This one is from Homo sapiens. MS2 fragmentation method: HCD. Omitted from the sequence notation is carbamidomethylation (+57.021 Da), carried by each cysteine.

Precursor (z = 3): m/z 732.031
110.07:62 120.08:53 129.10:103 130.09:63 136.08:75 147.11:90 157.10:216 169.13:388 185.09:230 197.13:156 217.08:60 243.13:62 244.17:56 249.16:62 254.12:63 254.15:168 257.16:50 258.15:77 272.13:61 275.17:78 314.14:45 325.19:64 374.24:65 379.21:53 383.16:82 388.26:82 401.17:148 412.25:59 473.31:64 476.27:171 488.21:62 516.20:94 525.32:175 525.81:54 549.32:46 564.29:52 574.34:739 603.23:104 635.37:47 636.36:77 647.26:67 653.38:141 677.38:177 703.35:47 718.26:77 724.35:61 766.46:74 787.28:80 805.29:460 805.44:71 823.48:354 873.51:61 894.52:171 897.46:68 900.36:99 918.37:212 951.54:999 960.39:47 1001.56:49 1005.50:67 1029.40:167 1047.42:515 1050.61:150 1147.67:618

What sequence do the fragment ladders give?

Converting the precursor at m/z 732.031 (3+) to neutral mass gives 2193.071 Da.

y ladder (C-terminus first), start = water + proton (19.018):
y1 147.11: +128.09 = K
y2 275.17: +128.06 = Q
y3 388.26: +113.09 = L/I
y4 525.32: +137.06 = H
y5 653.38: +128.06 = Q
y6 766.46: +113.08 = L/I
y7 823.48: +57.02 = G
y8 894.52: +71.04 = A
y9 951.54: +57.02 = G
y10 1050.61: +99.07 = V
y11 1147.67: +97.06 = P
Taking the last y ion from MH+ leaves 1046.41 = an unassigned stretch

Reading from the N-terminal end, the b series starts at a proton (1.007):
b2 185.09: +184.08 = a gap that may be P + S (this step gives no order)
b3 272.13: +87.04 = S
b4 401.17: +129.04 = E
b5 488.21: +87.04 = S
b6 603.23: +115.02 = D
b8 805.29: +202.06 = a gap that may be A + M, or D + S (this step gives no order)
b9 918.37: +113.08 = L/I
b10 1047.42: +129.05 = E

The steps fix [gap 184.08]SESD[gap 202.06]LEPVGAGLQHLQK, where a mass stands for residues that they leave open. Leu and Ile weigh the same, so both are written L.

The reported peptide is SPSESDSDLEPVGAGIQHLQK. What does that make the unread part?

Gap 184.08 -> SP (184.085)
Gap 202.06 -> SD (202.059)
The peptide's calculated mass is 2193.055 Da.

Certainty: 0.98
Peak labels:
110.07	immonium H
129.10	y1-H2O
130.09	y1-NH3
147.11	y1
157.10	a2
169.13	internal PV-CO
185.09	b2
197.13	internal PV
217.08	internal SE
243.13	internal LE
254.12	b3-H2O
254.15	internal PVG
257.16	y2-H2O
258.15	y2-NH3
272.13	b3
275.17	y2
314.14	internal PSE
325.19	internal PVGA
379.21	internal IQH
383.16	b4-H2O
388.26	y3
401.17	b4
412.25	y7++
476.27	y9++
488.21	b5
525.32	y4
525.81	y10++
574.34	y11++
603.23	b6
636.36	y5-NH3
653.38	y5
766.46	y6
787.28	b8-H2O
805.29	b8
823.48	y7
894.52	y8
897.46	y17++
900.36	b9-H2O
918.37	b9
951.54	y9
1005.50	y19++
1029.40	b10-H2O
1047.42	b10
1050.61	y10
1147.67	y11